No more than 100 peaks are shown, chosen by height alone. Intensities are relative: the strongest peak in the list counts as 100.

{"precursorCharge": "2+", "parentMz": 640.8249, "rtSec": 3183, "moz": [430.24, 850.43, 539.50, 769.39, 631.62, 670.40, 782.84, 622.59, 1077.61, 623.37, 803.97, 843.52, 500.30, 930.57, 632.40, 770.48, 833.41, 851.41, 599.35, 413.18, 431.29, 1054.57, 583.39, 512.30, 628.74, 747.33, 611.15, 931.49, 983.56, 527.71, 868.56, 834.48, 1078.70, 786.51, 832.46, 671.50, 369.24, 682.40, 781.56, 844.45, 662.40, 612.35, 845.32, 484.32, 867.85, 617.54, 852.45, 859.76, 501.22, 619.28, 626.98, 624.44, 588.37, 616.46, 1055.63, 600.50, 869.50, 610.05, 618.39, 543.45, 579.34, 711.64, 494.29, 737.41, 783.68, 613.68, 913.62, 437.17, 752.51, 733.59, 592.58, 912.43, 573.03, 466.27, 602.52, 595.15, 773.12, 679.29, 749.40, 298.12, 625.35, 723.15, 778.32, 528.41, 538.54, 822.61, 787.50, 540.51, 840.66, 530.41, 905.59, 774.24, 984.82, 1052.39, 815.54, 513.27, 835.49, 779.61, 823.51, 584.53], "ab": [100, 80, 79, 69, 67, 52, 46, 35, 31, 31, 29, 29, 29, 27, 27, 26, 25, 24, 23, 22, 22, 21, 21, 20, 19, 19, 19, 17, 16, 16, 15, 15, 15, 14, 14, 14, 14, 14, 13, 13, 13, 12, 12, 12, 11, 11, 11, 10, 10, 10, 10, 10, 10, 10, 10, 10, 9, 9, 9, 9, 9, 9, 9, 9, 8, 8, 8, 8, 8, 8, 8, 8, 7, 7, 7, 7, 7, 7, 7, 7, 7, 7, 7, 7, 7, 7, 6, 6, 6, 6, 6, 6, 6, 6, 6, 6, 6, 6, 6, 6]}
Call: PEADVVAVMGHR
Conf.: almost certain
Alternative assignments: nothing close
Modified residues: none
Monoisotopic mass: 1279.6343 Da
Error: +0.7 ppm
Share of listed intensity explained: 29%
Backbone bonds with an ion: 8 of 11
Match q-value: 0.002
Measured neutral mass: 1279.635 Da
Specificity: one end was not made by the enzyme
Residues the ladder does not order: P1-E2, G10-R12
Assignments: 298.12: b3, 369.24: y3, 413.18: b4, 484.32: a5, 494.29: b5-18, 500.30: y4, 501.22: y4 13C, 512.30: b5, 513.27: b5 13C, 599.35: y5, 600.50: y5 13C, 631.62: p-18^2, 670.40: y6, 671.50: y6 13C, 682.40: b7, 752.51: y7-17, 769.39: y7, 770.48: y7 13C, 868.56: y8, 869.50: y8 13C, 912.43: b9, 983.56: y9, 1054.57: y10, 1055.63: y10 13C

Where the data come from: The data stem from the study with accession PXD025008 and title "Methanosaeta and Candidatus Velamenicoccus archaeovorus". Recorded for this sample: run type: fraction series; organism: Methanosaeta and Candidatus Velamenicoccus archaeovorus (enrichment culture); material: cells; medium: methanogenic medium with limonene as carbon source; fraction: gel slice 10. Protein digestion was performed with trypsin. Spectra were acquired by CID fragmentation; the instrument was LTQ Orbitrap Velos. Fragment m/z values are accurate only to about 0.5.